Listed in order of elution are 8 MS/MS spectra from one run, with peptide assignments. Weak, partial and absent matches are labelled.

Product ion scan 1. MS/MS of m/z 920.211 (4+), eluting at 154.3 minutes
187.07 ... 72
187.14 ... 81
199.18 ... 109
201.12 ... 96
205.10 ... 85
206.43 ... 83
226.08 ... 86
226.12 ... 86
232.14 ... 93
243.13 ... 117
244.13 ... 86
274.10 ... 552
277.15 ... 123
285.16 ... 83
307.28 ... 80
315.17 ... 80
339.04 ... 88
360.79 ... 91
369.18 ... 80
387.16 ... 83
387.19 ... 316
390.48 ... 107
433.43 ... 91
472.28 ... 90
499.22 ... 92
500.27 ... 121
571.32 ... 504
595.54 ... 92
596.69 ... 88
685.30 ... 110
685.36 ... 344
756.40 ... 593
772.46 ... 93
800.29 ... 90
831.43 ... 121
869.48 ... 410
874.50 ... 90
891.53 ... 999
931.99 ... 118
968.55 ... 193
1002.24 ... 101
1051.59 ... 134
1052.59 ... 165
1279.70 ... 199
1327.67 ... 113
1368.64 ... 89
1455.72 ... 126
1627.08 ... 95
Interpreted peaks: int. GE 187.07 | y2 232.14 | int. EL 243.13 | int. DK 244.13 | b3 274.10 | y5-H2O^2+ 277.15 | b4-H2O 369.18 | b4 387.19 | a5 472.28 | int. PTDNA 499.22 | b5 500.27 | y5 571.32 | y6 685.36 | y7 756.40 | y8 869.48 | y16^2+ 931.99 | y9 968.55 | y10-CH4SO 1051.59 | y10-CH4SO isotope 1052.59 | y12-CH4SO 1279.70
Candidate: SGELLMSNKPTDNANELYIDKDIM[Oxidation]VLANPEIGR with an M+1 precursor
Probability correct: 0.75
Runners-up: SGELLM[Oxidation]SNKPTDNANELYIDKDIMVLANPEIGR with an M+1 precursor (0.05); none of these (0.20)

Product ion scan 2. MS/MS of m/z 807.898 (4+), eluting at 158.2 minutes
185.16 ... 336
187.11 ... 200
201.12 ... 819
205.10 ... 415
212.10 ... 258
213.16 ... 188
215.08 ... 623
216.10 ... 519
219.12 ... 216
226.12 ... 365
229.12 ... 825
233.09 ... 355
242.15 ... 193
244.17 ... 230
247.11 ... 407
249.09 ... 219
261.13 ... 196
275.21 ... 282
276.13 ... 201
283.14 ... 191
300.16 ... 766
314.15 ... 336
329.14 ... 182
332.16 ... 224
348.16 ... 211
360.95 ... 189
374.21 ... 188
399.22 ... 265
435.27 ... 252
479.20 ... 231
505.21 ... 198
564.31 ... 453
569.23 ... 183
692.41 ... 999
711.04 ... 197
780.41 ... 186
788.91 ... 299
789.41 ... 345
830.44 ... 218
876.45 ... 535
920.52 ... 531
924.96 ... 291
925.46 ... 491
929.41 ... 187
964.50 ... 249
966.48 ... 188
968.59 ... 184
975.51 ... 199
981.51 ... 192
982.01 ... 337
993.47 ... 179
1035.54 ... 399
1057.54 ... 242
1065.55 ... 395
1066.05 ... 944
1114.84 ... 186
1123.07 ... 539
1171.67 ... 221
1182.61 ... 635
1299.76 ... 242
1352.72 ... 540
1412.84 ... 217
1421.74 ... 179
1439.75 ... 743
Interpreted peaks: int. TV 201.12 | a2 205.10 | b2-H2O 215.08 | int. SQ 216.10 | int. VM[Oxidation]-CO 219.12 | int. DL 229.12 | b2 233.09 | int. ALG 242.15 | int. VM[Oxidation] 247.11 | b3-H2O 314.15 | b3 332.16 | int. TVM[Oxidation] 348.16 | y3 435.27 | b4 479.20 | y4 564.31 | y5 692.41 | y13^2+ 788.91 | y13^2+ isotope 789.41 | y7 920.52 | y16^2+ 924.96 | y16^2+ isotope 925.46 | y25^3+ 966.48 | y17^2+ 981.51 | y17^2+ isotope 982.01 | y8 1035.54 | y19^2+ 1065.55 | y19^2+ isotope 1066.05 | y20^2+ 1123.07 | y9 1182.61 | y11 1352.72 | y12-H2O 1421.74 | y12 1439.75
Candidate: MTVM[Oxidation]VDYKN[Deamidated]PALGSQHSGLFDLDKEFLR
Probability correct: 0.85
Runners-up: none of these (0.15)

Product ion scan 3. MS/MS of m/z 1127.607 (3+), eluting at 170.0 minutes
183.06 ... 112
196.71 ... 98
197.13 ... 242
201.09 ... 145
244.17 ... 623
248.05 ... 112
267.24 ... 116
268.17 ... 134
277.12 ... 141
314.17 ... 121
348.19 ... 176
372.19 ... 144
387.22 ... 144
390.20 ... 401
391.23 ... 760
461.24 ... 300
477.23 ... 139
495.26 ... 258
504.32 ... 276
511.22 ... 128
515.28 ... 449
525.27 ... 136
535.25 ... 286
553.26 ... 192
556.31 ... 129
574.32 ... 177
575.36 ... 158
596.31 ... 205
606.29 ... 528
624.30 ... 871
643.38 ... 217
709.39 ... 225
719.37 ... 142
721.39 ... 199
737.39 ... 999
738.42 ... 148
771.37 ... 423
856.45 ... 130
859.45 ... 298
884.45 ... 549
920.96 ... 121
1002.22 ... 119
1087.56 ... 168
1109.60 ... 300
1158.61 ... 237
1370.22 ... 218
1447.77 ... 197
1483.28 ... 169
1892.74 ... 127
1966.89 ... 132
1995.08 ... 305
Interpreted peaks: b2-H2O 197.13 | b3-H2O 268.17 | y5 515.28 | b6-H2O 525.27 | y6 643.38 | y8 859.45 | y10 1087.56 | y20 1995.08
Candidate: LTAEAGVLESYIHPGSQLGALIAIDTDKPAEAK with an M+2 precursor
Probability correct: 0.55
Runners-up: none of these (0.45)

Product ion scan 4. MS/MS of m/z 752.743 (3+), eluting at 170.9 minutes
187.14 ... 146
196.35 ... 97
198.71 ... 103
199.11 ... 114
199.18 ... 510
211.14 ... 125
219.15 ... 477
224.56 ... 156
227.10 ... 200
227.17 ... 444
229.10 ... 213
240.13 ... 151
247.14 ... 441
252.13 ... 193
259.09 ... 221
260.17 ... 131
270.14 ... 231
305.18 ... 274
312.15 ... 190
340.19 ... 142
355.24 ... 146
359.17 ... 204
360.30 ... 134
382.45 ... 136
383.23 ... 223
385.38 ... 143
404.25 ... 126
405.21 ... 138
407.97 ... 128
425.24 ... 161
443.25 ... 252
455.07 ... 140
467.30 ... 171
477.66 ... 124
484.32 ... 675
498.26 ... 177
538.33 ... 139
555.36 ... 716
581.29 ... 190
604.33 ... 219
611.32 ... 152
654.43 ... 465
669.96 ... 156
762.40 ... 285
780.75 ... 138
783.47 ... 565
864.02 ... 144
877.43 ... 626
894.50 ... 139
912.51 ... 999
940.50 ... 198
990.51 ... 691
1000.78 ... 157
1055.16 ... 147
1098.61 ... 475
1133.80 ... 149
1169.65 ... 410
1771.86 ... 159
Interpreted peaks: int. PT 199.11 | int. PI 211.14 | a2 219.15 | int. PM 229.10 | b2 247.14 | int. PTA-H2O 252.13 | int. EE 259.09 | int. PTA 270.14 | int. PTAI 383.23 | b4 405.21 | y4-NH3 467.30 | y4 484.32 | y5-NH3 538.33 | y5 555.36 | int. PMPTAI 611.32 | y6 654.43 | y7 783.47 | y8-H2O 894.50 | y8 912.51 | y10 1098.61 | y11 1169.65
Candidate: VFASAPMPTAIASVEEVAPIVR with an M+1 precursor
Probability correct: 0.90
Runners-up: nothing close

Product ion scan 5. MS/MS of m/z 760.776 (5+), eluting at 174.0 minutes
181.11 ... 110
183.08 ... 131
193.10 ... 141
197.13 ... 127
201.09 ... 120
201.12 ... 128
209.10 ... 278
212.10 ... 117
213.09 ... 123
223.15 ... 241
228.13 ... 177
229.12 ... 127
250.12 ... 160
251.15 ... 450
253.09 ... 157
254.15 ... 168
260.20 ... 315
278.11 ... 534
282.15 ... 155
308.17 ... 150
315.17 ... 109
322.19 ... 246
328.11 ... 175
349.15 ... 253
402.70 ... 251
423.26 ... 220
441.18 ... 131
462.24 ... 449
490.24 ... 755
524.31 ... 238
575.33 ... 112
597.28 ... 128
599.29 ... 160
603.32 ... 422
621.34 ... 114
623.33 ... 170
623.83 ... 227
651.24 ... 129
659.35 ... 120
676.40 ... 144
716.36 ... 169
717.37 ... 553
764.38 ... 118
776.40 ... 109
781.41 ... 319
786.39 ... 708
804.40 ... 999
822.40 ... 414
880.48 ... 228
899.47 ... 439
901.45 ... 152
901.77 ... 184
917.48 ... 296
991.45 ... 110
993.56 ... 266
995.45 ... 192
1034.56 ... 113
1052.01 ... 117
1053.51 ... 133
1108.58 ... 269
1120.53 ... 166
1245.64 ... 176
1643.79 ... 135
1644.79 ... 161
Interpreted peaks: int. AH-CO 181.11 | b2-H2O 183.08 | b2 201.09 | int. SL 201.12 | int. AH 209.10 | int. NP 212.10 | int. PD 213.09 | int. HI-CO 223.15 | int. IN 228.13 | int. DL 229.12 | int. YN-CO 250.12 | int. HI 251.15 | int. HD 253.09 | y2 260.20 | int. YN 278.11 | b3-H2O 282.15 | int. VAH 308.17 | int. INS 315.17 | int. AHI 322.19 | int. PDD 328.11 | int. NYA 349.15 | b8-H2O^2+ 402.70 | y3 423.26 | int. YNY 441.18 | b5-H2O 490.24 | y4 524.31 | b6-H2O 603.32 | b6 621.34 | y10^2+ 623.33 | y10^2+ isotope 623.83 | int. PDDAHD 651.24 | y12^2+ 716.36 | b7-H2O 717.37 | y6-NH3 764.38 | y6 781.41 | b8-H2O 804.40 | b8 822.40 | y7 880.48 | b9-H2O 917.48 | y8 993.56 | y17^2+ 995.45 | y18^2+ 1052.01 | y9 1108.58 | y19^2+ 1120.53 | y10 1245.64 | y14 1643.79 | y14 isotope 1644.79
Candidate: EAVAHINSLYNYALHLTMNPDDAHDLVQETYLK with an M+1 precursor
Probability correct: 0.95
Runners-up: nothing close

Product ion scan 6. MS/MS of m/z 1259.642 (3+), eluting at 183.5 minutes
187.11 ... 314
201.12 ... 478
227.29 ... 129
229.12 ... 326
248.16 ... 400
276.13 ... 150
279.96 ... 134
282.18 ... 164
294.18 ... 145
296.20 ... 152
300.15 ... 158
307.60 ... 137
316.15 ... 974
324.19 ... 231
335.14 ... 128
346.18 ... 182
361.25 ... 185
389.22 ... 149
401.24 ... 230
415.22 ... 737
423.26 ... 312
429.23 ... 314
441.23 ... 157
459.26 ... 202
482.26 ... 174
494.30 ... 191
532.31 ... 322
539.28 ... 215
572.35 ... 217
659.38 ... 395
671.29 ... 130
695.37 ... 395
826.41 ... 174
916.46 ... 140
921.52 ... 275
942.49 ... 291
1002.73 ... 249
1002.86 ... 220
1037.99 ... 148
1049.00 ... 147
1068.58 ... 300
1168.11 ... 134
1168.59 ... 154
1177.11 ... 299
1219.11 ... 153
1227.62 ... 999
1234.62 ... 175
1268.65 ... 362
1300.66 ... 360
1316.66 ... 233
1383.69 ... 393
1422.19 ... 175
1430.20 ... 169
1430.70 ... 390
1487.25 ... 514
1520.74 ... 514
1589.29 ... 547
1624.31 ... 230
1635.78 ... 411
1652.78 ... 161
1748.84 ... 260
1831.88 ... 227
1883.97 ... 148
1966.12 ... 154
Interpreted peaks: b2 187.11 | y2 248.16 | int. AGF 276.13 | b3-H2O 282.18 | int. DIA 300.15 | int. SLD 316.15 | int. YGN 335.14 | y3 361.25 | int. IAGF 389.22 | b4 415.22 | int. SLDI 429.23 | y5 532.31 | y6 695.37 | y7 826.41 | y17^2+ 942.49 | y21-H2O^2+ 1168.11 | y21-NH3^2+ 1168.59 | y21^2+ 1177.11 | y22^2+ 1234.62 | y11 1300.66 | y25^2+ 1430.20 | y25^2+ isotope 1430.70 | y29^2+ 1624.31 | y17 1883.97
Candidate: VSLDIAGFINNYDNLIESRPTAAPLTYMYGNITK with an M+2 precursor
Probability correct: 0.55
Runners-up: VSLDIAGFIN[Deamidated]NYDNLIESRPTAAPLTYMYGNITK with an M+1 precursor (0.20); VSLDIAGFINN[Deamidated]YDNLIESRPTAAPLTYMYGNITK with an M+1 precursor (0.15)

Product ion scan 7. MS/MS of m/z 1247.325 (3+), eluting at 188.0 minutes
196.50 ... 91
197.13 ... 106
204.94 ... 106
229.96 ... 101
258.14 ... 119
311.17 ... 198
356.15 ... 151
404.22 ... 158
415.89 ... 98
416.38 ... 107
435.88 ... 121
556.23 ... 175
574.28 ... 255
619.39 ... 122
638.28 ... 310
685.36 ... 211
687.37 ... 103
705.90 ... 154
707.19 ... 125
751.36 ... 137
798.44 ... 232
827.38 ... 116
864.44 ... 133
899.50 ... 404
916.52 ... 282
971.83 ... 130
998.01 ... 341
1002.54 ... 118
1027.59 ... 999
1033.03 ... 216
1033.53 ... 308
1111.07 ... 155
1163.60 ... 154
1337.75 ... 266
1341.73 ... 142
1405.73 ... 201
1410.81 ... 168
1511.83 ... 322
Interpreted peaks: int. PV 197.13 | y2-H2O 258.14 | int. PVN 311.17 | y4 404.22 | int. PEEAE 556.23 | y6-CH4SO 574.28 | y6 638.28 | b6 685.36 | y7-CH4SO 687.37 | y7 751.36 | b7 798.44 | y8 864.44 | b8 899.50 | b9 1027.59 | b19^2+ 1033.03 | b19^2+ isotope 1033.53 | b21^2+ 1111.07 | y11 1163.60 | b12 1337.75 | y13-CH4SO 1341.73 | y13 1405.73 | y15-CH4SO 1511.83
Candidate: TALRNELTKPVNTPEEAEAVGIELAEVLLSM[Oxidation]GAEK with an M+1 precursor
Probability correct: 0.90
Runners-up: nothing close

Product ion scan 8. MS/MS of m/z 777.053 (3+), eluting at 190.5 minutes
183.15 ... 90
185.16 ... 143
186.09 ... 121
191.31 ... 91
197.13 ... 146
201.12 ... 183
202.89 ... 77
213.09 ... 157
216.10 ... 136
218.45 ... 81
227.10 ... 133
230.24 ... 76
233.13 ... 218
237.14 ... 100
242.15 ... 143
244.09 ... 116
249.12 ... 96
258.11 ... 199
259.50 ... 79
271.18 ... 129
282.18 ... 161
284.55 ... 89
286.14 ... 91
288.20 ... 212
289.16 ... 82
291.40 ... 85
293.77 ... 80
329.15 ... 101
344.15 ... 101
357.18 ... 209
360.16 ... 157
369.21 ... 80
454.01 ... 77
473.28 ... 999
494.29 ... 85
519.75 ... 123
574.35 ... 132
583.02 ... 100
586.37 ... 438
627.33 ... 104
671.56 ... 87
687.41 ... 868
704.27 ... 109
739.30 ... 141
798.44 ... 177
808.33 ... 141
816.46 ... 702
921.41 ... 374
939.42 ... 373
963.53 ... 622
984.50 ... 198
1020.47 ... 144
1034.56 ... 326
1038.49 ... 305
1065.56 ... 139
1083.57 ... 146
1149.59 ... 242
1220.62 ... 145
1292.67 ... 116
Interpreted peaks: int. GQ 186.09 | int. SI 201.12 | b2 216.10 | int. QL 242.15 | int. AAD 258.11 | y2-NH3 271.18 | y2 288.20 | int. AADA 329.15 | int. VAAD 357.18 | y4 473.28 | y5 586.37 | y6 687.41 | b7 739.30 | y7-H2O 798.44 | b8-H2O 808.33 | y7 816.46 | b9-H2O 921.41 | b9 939.42 | y8 963.53 | b10-H2O 1020.47 | y9 1034.56 | b10 1038.49 | y10 1149.59 | y11 1220.62
Candidate: TNGFGN[Deamidated]FSIVAADAFETLGQLR
Probability correct: 0.60
Runners-up: TN[Deamidated]GFGNFSIVAADAFETLGQLR (0.35)

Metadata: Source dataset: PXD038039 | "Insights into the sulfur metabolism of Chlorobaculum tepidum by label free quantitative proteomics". Organism: Chlorobaculum tepidum TLS. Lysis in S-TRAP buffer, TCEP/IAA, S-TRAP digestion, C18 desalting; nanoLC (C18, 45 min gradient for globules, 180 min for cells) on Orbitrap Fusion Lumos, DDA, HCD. Recorded for this sample: material: whole cell lysate; time: 20 hours post incubation. The protease used was trypsin. The spectra were recorded with HCD fragmentation.